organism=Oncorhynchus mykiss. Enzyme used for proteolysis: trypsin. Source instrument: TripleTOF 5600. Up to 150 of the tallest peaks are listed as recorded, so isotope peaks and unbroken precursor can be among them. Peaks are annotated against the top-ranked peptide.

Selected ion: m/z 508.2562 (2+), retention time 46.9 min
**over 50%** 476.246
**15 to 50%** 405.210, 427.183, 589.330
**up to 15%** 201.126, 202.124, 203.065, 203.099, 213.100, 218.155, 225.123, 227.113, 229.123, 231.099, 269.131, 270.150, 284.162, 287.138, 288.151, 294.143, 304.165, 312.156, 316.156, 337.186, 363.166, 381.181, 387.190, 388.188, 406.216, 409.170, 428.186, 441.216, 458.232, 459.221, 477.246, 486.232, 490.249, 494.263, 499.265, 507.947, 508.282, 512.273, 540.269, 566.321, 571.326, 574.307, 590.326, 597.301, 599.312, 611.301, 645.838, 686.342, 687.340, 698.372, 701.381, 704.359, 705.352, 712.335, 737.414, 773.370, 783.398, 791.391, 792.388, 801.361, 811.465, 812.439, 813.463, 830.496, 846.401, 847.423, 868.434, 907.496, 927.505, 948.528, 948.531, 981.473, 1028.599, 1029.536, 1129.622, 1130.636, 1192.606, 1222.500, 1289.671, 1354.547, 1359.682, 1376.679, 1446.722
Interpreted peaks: int(SD) (203.065), b2+ (225.123), int(TE) (231.099), a3+ (284.162), y2-NH3+ (287.138), b3-H2O+ (294.143), y2+ (304.165), b3+ (312.156), y7-H2O++ (387.190), y3+ (405.210), y3+ isotope (406.216), b4-H2O+ (409.170), b4+ (427.183), b4+ isotope (428.186), y4-H2O+ (458.232), y4-NH3+ (459.221), y4+ (476.246), y4+ isotope (477.246), a5+ (512.273), b5+ (540.269), y5-H2O+ (571.326), y5+ (589.330), b6+ (611.301), y6-H2O+ (686.342), y6-H2O+ isotope (687.340), y6+ (704.359), y7+ (791.391), y7+ isotope (792.388)
Possible identities:
1. (-17.03)-QLSDIATER [99%]
Calculated monoisotopic mass: 1014.4982 Da | Intensity explained: 82% | Order not fixed by the main ion series: Q1-L2, E8-R9